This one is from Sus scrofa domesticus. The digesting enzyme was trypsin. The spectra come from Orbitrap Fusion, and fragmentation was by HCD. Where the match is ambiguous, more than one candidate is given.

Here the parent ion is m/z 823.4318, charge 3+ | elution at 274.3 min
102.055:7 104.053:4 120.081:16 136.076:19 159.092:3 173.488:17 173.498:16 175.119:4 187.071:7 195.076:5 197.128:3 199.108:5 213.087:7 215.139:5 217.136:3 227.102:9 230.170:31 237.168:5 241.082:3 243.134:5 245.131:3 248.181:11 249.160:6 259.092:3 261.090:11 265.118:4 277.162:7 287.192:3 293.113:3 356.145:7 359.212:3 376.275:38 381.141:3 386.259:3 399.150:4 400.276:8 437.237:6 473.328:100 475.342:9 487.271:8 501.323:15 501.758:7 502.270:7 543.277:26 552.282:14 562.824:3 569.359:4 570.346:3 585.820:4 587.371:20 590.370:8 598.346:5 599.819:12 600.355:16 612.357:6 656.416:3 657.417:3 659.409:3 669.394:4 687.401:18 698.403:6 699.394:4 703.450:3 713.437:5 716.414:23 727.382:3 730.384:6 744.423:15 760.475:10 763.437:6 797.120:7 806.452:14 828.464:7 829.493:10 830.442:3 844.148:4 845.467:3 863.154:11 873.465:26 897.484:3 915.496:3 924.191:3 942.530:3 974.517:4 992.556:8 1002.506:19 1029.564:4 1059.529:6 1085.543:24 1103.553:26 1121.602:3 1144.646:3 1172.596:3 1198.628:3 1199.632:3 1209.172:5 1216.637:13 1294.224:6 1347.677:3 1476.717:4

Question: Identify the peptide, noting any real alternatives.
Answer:
* [+229.1629]-GITWGEETLMEYLENPK[+229.1629]	secure

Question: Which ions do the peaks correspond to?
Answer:
imm E: 102.055
imm M: 104.053
imm Y: 136.076
imm W: 159.092
internal-GE: 187.071
internal-IT-18: 197.128
internal-IT: 215.139
internal-LM-28: 217.136
tag ion: 230.170
y2^2: 237.168
internal-EE-18: 241.082
internal-LE: 243.134
internal-LM: 245.131
internal-EE: 259.092
internal-ME: 261.090
internal-EY-28: 265.118
b1: 287.192
internal-EY: 293.113
y1: 376.275
b2: 400.276
y2: 473.328
b3: 501.323
y3-18: 569.359
y3-17: 570.346
y3: 587.371
a4: 659.409
b4-18: 669.394
b4: 687.401
y4-18: 698.403
y4: 716.414
b5: 744.423
y5: 829.493
a6: 845.467
b6: 873.465
a7: 974.517
y6: 992.556
b7: 1002.506
b8-18: 1085.543
b8: 1103.553
y7: 1121.602
b9-18: 1198.628
b9-18 13C: 1199.632
b9: 1216.637
b10: 1347.677
b11: 1476.717
Likely co-fragmented peptide: [+229.1629]-DAAIIDSTSSFTSLVLDNVNR (3+, m/z 823.10): y1 175.119, b3 487.271, y4 502.270, b4 600.355, b5 713.437, y6 730.384, b6 828.464, b7 915.496, y8 942.530, y9 1029.564